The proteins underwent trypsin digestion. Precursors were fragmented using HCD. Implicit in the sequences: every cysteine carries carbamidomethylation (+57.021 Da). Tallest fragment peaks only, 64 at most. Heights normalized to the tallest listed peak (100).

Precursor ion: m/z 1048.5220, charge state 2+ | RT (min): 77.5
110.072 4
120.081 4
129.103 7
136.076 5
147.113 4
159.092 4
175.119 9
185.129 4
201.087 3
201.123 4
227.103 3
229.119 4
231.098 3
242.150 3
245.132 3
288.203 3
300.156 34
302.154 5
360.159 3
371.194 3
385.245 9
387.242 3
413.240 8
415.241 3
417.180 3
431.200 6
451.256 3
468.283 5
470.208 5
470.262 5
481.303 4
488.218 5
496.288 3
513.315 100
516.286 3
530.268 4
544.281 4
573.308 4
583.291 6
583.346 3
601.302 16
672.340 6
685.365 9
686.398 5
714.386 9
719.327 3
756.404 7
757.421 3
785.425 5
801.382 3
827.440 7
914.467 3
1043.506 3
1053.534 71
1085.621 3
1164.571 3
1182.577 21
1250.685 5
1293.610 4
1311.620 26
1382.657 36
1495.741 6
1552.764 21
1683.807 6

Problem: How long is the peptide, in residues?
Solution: Peptide length = 20 residues.

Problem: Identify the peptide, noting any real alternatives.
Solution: LADLMGLAEEPEAAGDPQLR - 99%

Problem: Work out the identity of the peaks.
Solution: 175.119 -> y1; 288.203 -> y2; 513.315 -> y4; 685.365 -> y6; 756.404 -> y7; 827.440 -> y8; 1053.534 -> y10; 1182.577 -> y11; 1311.620 -> y12; 1382.657 -> y13; 1495.741 -> y14; 1552.764 -> y15; 1683.807 -> y16; 185.129 -> b2; 300.156 -> b3; 413.240 -> b4; 544.281 -> b5; 601.302 -> b6; 714.386 -> b7; 785.425 -> b8; 914.467 -> b9; 1043.506 -> b10; 496.288 -> y4-NH3; 1164.571 -> y11-H2O; 1293.610 -> y12-H2O; 583.291 -> b6-H2O; 385.245 -> a4; 516.286 -> a5; 573.308 -> a6; 201.087 -> int(AE); 201.123 -> int(DL-CO); 227.103 -> int(EP); 229.119 -> int(DL); 242.150 -> int(QL); 245.132 -> int(LM); 302.154 -> int(LMG); 360.159 -> int(DLM); 371.194 -> int(GLAE); 415.241 -> int(LMGL); 417.180 -> int(DLMG); 431.200 -> int(ADLM)

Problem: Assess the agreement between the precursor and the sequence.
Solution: Computed m/z 1048.5201, giving +1.8 ppm error.